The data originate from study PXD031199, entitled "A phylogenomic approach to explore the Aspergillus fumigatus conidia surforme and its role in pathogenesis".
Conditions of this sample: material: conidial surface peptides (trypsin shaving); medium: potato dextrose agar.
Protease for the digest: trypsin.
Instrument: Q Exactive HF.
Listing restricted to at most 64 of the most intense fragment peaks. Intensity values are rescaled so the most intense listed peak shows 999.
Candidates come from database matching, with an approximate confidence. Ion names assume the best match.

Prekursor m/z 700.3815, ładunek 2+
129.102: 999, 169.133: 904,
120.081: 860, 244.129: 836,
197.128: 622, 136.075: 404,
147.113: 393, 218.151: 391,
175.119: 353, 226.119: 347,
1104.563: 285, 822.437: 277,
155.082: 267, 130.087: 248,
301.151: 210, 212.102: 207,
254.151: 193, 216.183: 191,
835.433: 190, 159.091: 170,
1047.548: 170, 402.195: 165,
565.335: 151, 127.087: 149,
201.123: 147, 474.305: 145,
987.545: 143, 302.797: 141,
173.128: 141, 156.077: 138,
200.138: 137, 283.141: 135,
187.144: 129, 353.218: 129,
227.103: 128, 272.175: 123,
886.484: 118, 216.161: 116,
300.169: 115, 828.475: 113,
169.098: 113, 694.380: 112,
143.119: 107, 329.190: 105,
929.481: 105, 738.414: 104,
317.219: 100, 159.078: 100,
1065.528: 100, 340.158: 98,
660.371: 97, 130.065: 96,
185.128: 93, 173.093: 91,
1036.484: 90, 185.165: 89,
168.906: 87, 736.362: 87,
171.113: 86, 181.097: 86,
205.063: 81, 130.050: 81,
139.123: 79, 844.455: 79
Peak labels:
ion	m/z
y_1	147.11
y_2	218.15
y_3	317.22
y_5	565.34
y_6	694.38
y_8	822.44
y_10	1047.55
y_11	1104.56
b_2	197.13
b_4	353.22
b_9	835.43
y_1-H2O	129.10
y_1-NH3	130.09
y_2-H2O	200.14
y_2-NH3	201.12
b_11-H2O	1065.53
a_2	169.13
internal PVG	254.15
internal GPQ	283.14
imm. F	120.08
Ranking:
  VPVGPQGAEFTVAK, 99%
Modified residues: none; Mass error: -1.6 ppm; Intensity explained: 49%; Bonds covered: 9 of 13; Residues whose order the peaks leave open: V1-P2, P5-Q6, G7-A8, F10-T11